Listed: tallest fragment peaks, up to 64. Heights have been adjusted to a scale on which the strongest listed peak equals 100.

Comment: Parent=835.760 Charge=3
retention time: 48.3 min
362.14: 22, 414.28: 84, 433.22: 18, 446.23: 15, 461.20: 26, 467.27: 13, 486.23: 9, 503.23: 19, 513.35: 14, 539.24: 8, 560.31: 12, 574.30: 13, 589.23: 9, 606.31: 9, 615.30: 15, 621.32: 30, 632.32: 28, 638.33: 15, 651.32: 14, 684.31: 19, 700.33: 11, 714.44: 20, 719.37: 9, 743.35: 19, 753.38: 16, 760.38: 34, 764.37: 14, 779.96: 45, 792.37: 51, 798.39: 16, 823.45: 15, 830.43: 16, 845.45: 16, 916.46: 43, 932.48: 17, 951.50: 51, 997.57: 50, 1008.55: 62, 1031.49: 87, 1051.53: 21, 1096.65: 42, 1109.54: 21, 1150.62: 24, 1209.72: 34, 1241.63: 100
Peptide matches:
- LAFGDFFPGVVNPLDGVQWNQGK (90%)
Mods: none
Calculated mass: 2504.2488 Da
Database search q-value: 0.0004
Explained peaks: y11 at 1241.63 | y9 at 1031.49 | y8 at 916.46 | y6 at 760.38 | y11++ at 621.32 | y5 at 632.32 | b10 at 1051.53 | y6-NH3 at 743.35 | y16-H2O++ at 845.45 | b7 at 798.39 | y5-NH3 at 615.30 | y4 at 446.23 | b6 at 651.32

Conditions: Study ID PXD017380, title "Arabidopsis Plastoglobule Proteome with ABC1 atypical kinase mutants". Biological source: Arabidopsis thaliana. Digestion enzyme: trypsin. The instrument in this experiment was Q Exactive.